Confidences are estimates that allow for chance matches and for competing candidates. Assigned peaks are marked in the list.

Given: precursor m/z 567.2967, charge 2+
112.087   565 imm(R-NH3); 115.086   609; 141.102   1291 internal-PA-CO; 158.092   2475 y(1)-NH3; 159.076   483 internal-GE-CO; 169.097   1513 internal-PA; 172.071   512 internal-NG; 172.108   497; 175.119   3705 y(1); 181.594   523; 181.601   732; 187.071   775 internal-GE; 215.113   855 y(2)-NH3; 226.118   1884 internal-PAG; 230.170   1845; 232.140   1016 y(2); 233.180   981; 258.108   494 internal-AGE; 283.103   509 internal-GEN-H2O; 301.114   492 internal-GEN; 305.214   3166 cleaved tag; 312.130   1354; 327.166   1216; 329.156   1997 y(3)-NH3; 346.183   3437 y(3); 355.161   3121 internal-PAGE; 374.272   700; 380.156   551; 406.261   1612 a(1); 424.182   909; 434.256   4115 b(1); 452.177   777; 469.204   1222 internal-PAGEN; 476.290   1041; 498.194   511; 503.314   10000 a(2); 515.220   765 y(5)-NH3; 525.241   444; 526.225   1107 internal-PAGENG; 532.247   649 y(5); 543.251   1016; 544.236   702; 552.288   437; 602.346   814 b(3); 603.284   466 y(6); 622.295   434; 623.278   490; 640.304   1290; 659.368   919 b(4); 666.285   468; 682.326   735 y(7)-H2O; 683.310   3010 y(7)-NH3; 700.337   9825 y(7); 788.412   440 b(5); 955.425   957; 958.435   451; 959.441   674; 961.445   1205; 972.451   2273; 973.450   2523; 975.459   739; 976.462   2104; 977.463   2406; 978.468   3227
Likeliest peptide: [TMTpro]-EPAGENGR
Confidence: near certain
Error: -0.8 ppm | Bond coverage: 7 of 7 | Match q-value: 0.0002 | Protein match: NADPH--cytochrome P450 reductase (Por, P37040) | Residues: 498-505 | Observed mass: 1132.579 Da

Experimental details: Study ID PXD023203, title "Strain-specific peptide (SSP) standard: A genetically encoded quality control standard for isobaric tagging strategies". Organism(s): Mus musculus. Experimental condition: material: liver; mixed channels: liver from 8 mouse strains (129S1/SvImJ, A/J, C57BL/6J, CAST/EiJ, NOD/ShiLtJ, NZO/HlLtJ, PWK/PhJ, WSB/EiJ). Peptides were generated by digestion with trypsin. The mass spectrometer used was Orbitrap Eclipse, with HCD as the fragmentation method.